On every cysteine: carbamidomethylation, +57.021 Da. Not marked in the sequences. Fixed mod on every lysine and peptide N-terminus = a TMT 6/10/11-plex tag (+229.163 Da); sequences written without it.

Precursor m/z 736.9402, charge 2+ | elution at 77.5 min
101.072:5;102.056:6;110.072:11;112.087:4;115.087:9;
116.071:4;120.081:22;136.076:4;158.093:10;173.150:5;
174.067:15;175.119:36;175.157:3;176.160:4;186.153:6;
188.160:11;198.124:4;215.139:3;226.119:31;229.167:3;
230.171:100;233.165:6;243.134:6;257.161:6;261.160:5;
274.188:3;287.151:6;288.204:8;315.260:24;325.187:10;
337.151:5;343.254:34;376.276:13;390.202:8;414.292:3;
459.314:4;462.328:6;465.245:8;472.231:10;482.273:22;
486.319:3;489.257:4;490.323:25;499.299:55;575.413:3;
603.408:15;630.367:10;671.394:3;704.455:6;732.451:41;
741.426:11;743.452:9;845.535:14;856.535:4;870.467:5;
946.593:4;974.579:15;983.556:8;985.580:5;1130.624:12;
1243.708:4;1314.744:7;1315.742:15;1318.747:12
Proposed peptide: LFLELEPQVR
Conf.: 0.99
Other contenders: -
PTMs: only the fixed ones
Elemental formula: C66[13C]4H114N15[15N]O18
Precursor mass error: +3.9 ppm
Matched intensity: 73%
Backbone bonds with an ion: 8 of 9
From protein: COP9 signalosome complex subunit 1 (Gps1, Q99LD4)
Protein positions: 298-307
Organism: Mus musculus
Order not fixed by the main ion series: P7-Q8
Ions assigned:
101.072:5 "imm Q";102.056:6 "imm E";110.072:11 "unassigned";112.087:4 "imm R-NH3";115.087:9 "unassigned";
116.071:4 "unassigned";120.081:22 "imm F";136.076:4 "unassigned";158.093:10 "y1-NH3";173.150:5 "unassigned";
174.067:15 "unassigned";175.119:36 "y1";175.157:3 "unassigned";176.160:4 "unassigned";186.153:6 "unassigned";
188.160:11 "unassigned";198.124:4 "internal PQ-CO";215.139:3 "internal LE-CO";226.119:31 "internal PQ";229.167:3 "unassigned";
230.171:100 "whole tag";233.165:6 "internal FL-CO";243.134:6 "internal LE";257.161:6 "y2-NH3";261.160:5 "internal FL";
274.188:3 "y2";287.151:6 "unassigned";288.204:8 "unassigned";315.260:24 "a1";325.187:10 "internal PQV";
337.151:5 "unassigned";343.254:34 "b1";376.276:13 "unassigned";390.202:8 "internal FLE";414.292:3 "unassigned";
459.314:4 "unassigned";462.328:6 "a2";465.245:8 "unassigned";472.231:10 "unassigned";482.273:22 "y4-NH3";
486.319:3 "unassigned";489.257:4 "unassigned";490.323:25 "b2";499.299:55 "y4";575.413:3 "a3";
603.408:15 "b3";630.367:10 "unassigned";671.394:3 "unassigned";704.455:6 "a4";732.451:41 "b4";
741.426:11 "y6";743.452:9 "unassigned";845.535:14 "b5";856.535:4 "unassigned";870.467:5 "y7";
946.593:4 "unassigned";974.579:15 "b6";983.556:8 "y8";985.580:5 "unassigned";1130.624:12 "y9";
1243.708:4 "unassigned";1314.744:7 "unassigned";1315.742:15 "unassigned";1318.747:12 "unassigned"

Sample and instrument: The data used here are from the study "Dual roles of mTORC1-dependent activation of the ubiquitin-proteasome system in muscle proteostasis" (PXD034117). Sample origin: Mus musculus. Sample conditions: material: skeletal muscle. Enzyme: trypsin. The experiment used Q Exactive HF as its mass spectrometer.